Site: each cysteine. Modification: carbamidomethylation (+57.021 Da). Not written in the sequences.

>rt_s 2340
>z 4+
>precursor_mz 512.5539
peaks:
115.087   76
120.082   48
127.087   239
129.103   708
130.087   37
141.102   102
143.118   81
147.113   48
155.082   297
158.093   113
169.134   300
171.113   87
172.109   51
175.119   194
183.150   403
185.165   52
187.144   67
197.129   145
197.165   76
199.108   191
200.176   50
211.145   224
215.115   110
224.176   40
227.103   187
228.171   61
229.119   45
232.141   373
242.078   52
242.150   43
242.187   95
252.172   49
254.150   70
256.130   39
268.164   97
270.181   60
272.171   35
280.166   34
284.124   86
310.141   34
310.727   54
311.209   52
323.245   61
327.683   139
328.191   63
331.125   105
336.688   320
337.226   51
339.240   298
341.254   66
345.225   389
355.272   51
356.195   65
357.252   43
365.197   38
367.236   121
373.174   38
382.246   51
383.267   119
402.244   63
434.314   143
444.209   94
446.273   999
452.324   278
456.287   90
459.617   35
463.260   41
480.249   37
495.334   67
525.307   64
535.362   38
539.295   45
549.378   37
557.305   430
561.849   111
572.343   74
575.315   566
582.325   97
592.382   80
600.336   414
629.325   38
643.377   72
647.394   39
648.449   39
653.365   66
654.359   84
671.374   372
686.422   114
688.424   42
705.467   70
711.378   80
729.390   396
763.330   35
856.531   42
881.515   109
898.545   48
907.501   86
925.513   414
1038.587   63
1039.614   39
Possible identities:
#1 KVLDSGAPIKIPVGPETLGR (high, 99%)
Chemical formula: C92H159N25O27
Calculated monoisotopic mass: 2046.1837 Da
Matched intensity: 72%
Protein: ATP synthase F(1) complex subunit beta, mitochondrial (ATP5F1B, P06576)
Position in protein: 124-143
Residues whose order the peaks leave open: K1-V2, S5-G6, P8-I9, P12-V13
Fragment ions:
| m/z | ion |
|---|---|
| 175.12 | y1 |
| 232.14 | y2 |
| 345.23 | y3 |
| 446.27 | y4 |
| 575.32 | y5 |
| 336.69 | y6²⁺ |
| 729.39 | y7 |
| 365.20 | y7²⁺ |
| 925.51 | y9 |
| 463.26 | y9²⁺ |
| 1038.59 | y10 |
| 459.62 | y13³⁺ |
| 228.17 | b2 |
| 341.25 | b3 |
| 456.29 | b4 |
| 600.34 | b6 |
| 671.37 | b7 |
| 881.52 | b9 |
| 561.85 | b11²⁺ |
| 688.42 | b14²⁺ |
| 158.09 | y1-NH3 |
| 215.12 | y2-NH3 |
| 557.31 | y5-H2O |
| 711.38 | y7-H2O |
| 356.20 | y7-H2O²⁺ |
| 907.50 | y9-H2O |
| 211.15 | b2-NH3 |
| 323.25 | b3-H2O |
| 525.31 | b5-H2O |
| 582.33 | b6-H2O |
| 653.37 | b7-H2O |
| 200.18 | a2 |
| 572.34 | a6 |
| 643.38 | a7 |
| 127.09 | int(GP-CO) |
| 143.12 | int(LG-CO) |
| 155.08 | int(GP) |
| 169.13 | int(PV-CO) |
| 171.11 | int(LG) |
| 197.13 | int(PV) |
| 199.11 | int(PE-CO) |
| 227.10 | int(PE) |
| 229.12 | int(LD) |
| 242.19 | int(IK) |
| 254.15 | int(PVG) |
| 284.12 | int(GPE) |
| 331.13 | int(DSGA) |
| 339.24 | int(PIK) |
| 355.27 | int(IKI) |
| 367.24 | int(IPVG) |
| 373.17 | int(LDSG) |
| 452.32 | int(PIKI) |
| 480.25 | int(PVGPE) |
| 549.38 | int(PIKIP) |
| 648.45 | int(PIKIPV) |

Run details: Source species: Homo sapiens. The fragmentation method was HCD.